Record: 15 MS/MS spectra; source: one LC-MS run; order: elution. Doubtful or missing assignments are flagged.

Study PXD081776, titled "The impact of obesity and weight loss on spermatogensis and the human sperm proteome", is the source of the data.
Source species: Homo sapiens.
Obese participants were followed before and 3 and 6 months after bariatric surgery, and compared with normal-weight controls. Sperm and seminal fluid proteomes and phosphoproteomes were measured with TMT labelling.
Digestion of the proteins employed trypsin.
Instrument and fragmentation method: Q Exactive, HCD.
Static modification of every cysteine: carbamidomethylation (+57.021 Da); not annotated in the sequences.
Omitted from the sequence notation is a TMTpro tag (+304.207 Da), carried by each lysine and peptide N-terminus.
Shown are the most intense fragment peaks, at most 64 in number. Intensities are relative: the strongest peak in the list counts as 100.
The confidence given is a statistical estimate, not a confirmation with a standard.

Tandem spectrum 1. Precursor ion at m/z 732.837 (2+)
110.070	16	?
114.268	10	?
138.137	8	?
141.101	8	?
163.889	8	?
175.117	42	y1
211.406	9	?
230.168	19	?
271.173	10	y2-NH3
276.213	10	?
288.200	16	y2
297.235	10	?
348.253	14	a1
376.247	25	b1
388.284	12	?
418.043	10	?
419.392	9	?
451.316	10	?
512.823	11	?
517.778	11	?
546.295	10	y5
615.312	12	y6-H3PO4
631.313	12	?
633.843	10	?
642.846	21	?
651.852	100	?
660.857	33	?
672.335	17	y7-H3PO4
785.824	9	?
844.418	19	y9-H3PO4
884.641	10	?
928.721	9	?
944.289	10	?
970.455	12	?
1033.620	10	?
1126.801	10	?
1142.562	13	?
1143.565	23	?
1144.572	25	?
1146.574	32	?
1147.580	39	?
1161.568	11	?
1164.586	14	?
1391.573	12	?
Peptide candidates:
1. AM(+15.99)ATGS(+79.97)GSNLR, probability 0.85
2. AM(+15.99)ATGSGS(+79.97)NLR, probability 0.10
The site of the modification is ambiguous.

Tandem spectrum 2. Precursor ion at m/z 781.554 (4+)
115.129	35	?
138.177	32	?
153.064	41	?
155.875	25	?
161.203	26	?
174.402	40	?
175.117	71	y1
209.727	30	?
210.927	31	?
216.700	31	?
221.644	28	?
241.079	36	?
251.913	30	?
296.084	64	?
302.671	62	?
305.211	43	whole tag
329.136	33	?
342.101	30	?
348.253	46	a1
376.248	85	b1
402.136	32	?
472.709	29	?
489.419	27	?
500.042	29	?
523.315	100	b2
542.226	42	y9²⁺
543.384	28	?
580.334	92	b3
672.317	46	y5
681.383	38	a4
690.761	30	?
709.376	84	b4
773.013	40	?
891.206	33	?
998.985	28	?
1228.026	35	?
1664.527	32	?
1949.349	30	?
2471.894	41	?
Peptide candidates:
1. AFGESS(+79.97)TESDEEEEEGCGHTHCVR, probability 0.35
2. AFGES(+79.97)STESDEEEEEGCGHTHCVR, probability 0.30
3. AFGESST(+79.97)ESDEEEEEGCGHTHCVR, probability 0.15
4. AFGESSTES(+79.97)DEEEEEGCGHTHCVR, probability 0.10
The site of the modification is ambiguous.

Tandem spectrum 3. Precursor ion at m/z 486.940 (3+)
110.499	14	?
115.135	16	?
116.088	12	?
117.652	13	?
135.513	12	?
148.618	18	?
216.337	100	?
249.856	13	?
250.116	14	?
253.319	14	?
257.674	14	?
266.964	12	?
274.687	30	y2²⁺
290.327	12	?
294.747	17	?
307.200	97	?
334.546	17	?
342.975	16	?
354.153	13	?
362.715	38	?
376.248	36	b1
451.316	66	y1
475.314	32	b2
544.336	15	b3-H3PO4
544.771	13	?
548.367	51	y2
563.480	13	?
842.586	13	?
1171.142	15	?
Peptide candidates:
1. AVS(+79.97)PTAPK, probability 0.95

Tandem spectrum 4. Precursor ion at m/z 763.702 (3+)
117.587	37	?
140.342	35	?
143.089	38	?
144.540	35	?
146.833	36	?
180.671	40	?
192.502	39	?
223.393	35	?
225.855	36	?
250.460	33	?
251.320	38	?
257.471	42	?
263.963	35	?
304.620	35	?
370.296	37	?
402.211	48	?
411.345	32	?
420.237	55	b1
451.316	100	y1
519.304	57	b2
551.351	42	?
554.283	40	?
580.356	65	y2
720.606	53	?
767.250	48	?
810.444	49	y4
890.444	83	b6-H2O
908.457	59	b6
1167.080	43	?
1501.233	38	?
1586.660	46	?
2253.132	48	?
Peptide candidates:
1. DVSQSSIYS(+79.97)QTEEK, probability 0.35
2. DVS(+79.97)QSSIYSQTEEK, probability 0.20
3. DVSQS(+79.97)SIYSQTEEK, probability 0.15
4. DVSQSSIY(+79.97)SQTEEK, probability 0.15
The site of the modification is ambiguous.

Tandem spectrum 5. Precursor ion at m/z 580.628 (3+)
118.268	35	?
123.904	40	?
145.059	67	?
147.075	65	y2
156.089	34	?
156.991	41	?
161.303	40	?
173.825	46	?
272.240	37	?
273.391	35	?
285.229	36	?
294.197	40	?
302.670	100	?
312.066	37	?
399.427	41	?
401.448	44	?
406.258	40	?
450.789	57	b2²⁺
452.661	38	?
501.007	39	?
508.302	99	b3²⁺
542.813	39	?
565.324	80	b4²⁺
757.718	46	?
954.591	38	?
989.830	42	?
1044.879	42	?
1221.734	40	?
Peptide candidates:
1. YKDNPS(+79.97)ISGA, probability 0.55
2. YKDNPSIS(+79.97)GA, probability 0.35
The site of the modification is ambiguous.

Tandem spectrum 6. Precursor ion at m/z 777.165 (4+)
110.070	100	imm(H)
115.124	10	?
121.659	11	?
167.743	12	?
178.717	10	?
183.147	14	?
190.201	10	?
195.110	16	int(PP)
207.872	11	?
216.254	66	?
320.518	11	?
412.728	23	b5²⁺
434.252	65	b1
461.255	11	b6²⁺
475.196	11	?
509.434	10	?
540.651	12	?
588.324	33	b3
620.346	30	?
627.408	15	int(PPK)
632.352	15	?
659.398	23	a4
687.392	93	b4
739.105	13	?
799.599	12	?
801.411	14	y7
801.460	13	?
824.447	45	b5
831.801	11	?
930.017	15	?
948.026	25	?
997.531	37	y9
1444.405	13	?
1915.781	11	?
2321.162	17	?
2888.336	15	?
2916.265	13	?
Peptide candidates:
1. EPGVHPPIPPKPSS(+79.97)PVSSPNQLR, probability 0.75
2. EPGVHPPIPPKPS(+79.97)SPVSSPNQLR, probability 0.15
The site of the modification is ambiguous.

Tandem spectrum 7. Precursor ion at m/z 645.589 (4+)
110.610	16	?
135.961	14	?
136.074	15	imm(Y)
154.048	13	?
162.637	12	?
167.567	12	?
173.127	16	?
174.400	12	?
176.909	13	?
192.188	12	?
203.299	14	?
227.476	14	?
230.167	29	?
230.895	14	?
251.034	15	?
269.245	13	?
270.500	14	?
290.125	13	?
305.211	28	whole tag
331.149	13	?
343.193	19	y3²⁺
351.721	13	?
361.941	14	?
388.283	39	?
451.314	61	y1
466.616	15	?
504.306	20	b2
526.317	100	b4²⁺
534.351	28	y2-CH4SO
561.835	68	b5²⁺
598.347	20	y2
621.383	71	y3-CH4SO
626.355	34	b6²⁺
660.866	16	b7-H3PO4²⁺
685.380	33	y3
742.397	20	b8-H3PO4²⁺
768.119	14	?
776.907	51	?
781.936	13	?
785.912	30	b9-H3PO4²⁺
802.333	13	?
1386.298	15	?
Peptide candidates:
1. AQDKAES(+79.97)YSLISM(+15.99)K, probability 0.98

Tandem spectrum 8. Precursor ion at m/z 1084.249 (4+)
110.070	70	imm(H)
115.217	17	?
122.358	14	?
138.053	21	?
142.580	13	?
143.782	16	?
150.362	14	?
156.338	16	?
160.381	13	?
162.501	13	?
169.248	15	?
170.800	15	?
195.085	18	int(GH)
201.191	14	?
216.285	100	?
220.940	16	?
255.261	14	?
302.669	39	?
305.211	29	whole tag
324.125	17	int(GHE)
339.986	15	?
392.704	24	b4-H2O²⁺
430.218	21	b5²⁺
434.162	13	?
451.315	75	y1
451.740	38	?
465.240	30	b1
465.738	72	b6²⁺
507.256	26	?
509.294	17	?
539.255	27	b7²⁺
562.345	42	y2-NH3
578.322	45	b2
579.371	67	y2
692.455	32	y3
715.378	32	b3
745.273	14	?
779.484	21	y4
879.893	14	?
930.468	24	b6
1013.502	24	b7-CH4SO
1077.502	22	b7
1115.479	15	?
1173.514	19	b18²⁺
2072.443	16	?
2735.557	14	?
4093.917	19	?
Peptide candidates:
1. CIHSGAM(+15.99)PQNYQDSLGHEVIVNNQCS(+79.97)TNSLQK, probability 0.50
2. CIHSGAM(+15.99)PQNYQDSLGHEVIVNNQCST(+79.97)NSLQK, probability 0.30
The site of the modification is ambiguous.

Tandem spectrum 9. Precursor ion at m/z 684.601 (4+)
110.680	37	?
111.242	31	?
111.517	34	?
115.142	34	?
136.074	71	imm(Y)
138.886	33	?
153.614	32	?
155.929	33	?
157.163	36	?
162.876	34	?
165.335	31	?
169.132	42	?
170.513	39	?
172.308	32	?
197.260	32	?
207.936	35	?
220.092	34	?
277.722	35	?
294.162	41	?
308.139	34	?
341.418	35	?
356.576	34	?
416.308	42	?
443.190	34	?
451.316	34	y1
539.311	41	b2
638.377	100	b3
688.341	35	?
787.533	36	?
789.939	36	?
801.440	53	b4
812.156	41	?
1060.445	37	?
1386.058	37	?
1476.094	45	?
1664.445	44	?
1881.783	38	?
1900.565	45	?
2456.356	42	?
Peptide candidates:
1. AYVYPVNPPPPSPEAPS(+79.97)HK, probability 0.40
2. AYVYPVNPPPPS(+79.97)PEAPSHK, probability 0.20
The site of the modification is ambiguous.

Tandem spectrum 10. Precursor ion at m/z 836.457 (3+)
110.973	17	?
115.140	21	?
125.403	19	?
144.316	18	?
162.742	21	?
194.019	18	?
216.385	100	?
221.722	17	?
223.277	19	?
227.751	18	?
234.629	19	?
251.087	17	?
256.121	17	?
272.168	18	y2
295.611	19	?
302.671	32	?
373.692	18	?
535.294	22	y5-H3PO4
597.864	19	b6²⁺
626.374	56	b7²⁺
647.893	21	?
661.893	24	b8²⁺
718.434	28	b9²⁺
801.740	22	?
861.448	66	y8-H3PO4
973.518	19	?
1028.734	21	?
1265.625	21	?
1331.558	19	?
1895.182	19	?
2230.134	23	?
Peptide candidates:
1. KSVAAEGALLPQTPPS(+79.97)PR, probability 0.90

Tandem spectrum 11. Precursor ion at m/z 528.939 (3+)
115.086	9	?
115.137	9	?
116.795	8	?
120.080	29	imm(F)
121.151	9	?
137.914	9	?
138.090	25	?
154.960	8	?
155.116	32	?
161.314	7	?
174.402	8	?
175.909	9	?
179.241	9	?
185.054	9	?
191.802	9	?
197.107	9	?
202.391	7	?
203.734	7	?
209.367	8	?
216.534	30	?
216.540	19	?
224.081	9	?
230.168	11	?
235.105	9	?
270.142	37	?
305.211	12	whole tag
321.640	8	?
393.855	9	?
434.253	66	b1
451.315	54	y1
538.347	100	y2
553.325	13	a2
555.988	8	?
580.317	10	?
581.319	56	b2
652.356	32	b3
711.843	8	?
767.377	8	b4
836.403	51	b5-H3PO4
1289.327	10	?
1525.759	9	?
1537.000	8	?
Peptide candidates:
1. EFADS(+79.97)ISK, probability 0.99

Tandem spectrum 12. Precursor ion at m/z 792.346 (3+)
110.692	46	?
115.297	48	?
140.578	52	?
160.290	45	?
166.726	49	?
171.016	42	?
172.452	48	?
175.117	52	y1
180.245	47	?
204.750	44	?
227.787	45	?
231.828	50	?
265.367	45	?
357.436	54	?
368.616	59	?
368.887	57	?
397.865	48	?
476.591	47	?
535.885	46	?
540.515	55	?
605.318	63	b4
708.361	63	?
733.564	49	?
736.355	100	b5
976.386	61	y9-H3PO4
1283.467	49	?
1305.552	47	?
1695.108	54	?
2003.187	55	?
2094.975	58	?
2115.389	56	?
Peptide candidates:
1. GADGMILGGPQSDS(+79.97)DTDAQR, probability 0.25
2. GADGMILGGPQSDSDT(+79.97)DAQR, probability 0.25
3. GADGMILGGPQS(+79.97)DSDTDAQR, probability 0.05
The site of the modification is ambiguous.

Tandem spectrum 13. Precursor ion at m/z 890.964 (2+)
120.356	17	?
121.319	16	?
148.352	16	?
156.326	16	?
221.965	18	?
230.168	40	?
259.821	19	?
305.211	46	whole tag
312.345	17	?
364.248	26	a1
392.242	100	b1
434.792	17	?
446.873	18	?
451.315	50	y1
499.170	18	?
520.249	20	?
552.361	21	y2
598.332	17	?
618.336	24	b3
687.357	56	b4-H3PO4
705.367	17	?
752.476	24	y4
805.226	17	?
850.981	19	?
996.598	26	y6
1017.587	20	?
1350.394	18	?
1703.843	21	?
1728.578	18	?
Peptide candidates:
1. SPES(+79.97)PFTVTK, probability 0.99

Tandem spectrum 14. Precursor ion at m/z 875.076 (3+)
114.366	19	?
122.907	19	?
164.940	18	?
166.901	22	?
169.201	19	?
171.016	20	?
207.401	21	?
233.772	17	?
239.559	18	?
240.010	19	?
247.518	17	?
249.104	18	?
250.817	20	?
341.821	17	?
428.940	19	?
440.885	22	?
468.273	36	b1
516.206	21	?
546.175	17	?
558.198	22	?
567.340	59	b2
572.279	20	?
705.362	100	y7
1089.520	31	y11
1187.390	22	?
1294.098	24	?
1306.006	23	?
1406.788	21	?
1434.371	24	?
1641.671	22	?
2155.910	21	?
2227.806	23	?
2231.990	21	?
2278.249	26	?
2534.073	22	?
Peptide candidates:
1. YVPGS(+79.97)SGSSNTLPTADPFTGAGR, probability 0.20
2. YVPGSS(+79.97)GSSNTLPTADPFTGAGR, probability 0.15
3. YVPGSSGS(+79.97)SNTLPTADPFTGAGR, probability 0.10
4. YVPGSSGSS(+79.97)NTLPTADPFTGAGR, probability 0.10
The site of the modification is ambiguous.

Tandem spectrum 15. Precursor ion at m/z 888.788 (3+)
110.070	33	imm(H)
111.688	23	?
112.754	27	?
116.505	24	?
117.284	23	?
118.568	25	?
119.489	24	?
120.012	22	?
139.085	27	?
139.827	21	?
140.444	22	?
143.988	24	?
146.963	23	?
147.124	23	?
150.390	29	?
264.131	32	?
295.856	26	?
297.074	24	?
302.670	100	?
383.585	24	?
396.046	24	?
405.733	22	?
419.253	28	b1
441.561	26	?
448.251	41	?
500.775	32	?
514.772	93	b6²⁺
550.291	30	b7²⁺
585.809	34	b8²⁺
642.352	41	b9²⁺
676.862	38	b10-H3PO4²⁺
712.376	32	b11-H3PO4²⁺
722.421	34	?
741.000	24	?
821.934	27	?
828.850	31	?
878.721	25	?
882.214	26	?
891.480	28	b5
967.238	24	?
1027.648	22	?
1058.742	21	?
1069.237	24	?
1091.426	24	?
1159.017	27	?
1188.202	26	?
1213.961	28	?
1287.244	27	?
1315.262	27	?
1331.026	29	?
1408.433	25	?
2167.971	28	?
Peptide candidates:
1. NPLFDHAALS(+79.97)APLPAPSSPPALP, probability 0.85